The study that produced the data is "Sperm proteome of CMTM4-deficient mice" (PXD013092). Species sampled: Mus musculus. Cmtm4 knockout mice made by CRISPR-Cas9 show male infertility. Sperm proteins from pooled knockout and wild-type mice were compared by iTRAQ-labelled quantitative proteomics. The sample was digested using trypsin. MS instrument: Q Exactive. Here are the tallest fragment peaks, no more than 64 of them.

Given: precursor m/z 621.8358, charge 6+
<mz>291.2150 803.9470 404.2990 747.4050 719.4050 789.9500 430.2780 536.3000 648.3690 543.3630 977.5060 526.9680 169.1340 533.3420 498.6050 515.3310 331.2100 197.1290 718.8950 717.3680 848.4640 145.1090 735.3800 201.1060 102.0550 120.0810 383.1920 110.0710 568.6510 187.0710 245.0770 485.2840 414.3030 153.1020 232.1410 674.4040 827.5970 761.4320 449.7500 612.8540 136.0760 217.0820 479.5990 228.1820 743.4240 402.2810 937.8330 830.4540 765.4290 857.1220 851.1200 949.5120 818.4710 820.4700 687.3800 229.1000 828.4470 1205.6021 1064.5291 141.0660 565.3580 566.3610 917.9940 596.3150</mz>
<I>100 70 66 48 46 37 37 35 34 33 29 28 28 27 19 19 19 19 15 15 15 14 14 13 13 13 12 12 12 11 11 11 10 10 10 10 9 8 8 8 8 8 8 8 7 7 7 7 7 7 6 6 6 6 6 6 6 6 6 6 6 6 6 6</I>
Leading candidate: (itraq4)-SVVLMSHLGRPDGIPMPDK(itraq4)YSLEPVADELK(itraq4), 99%
Calculated mass: 3724.9898 Da
Precursor mass error: -5.0 ppm
Matched intensity: 78%
Bond coverage: 21 of 29
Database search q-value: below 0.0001
From protein: Phosphoglycerate kinase 2 (Pgk2, P09041)
Residues: 57-86
Protein's organism: Mus musculus
Observed mass: 3724.971 Da
Order taken from the database: L8-R10, P11-D12, P17-S21, L22-E23
Fragment assignments: 102.0550 = immonium E | 110.0710 = immonium H | 136.0760 = immonium Y | 145.1090 = tag ion | 169.1340 = int. PV-CO | 187.0710 = int. AD | 197.1290 = int. PV | 201.1060 = int. PM-CO | 217.0820 = int. DE-CO | 229.1000 = int. PM | 232.1410 = b1+ | 245.0770 = int. DE | 291.2150 = y1+ | 331.2100 = b2+ | 383.1920 = int. PDGI | 402.2810 = a3+ | 404.2990 = y2+ | 430.2780 = b3+ | 449.7500 = b7++ | 479.5990 = b12+++ | 485.2840 = int. PDK(itraq4) | 498.6050 = b13+++ | 515.3310 = y3-H2O+ | 533.3420 = y3+ | 536.3000 = b14+++ | 543.3630 = b4+ | 568.6510 = b15+++ | 612.8540 = b10++ | 648.3690 = y4+ | 674.4040 = b5+ | 718.8950 = b12++ | 719.4050 = y5+ | 735.3800 = int. PDK(itraq4)YS | 743.4240 = b6-H2O+ | 747.4050 = b13++ | 761.4320 = b6+ | 803.9470 = b14++ | 818.4710 = y6+ | 848.4640 = int. PDK(itraq4)YSL | 857.1220 = b21+++ | 917.9940 = b16++ | 937.8330 = b23+++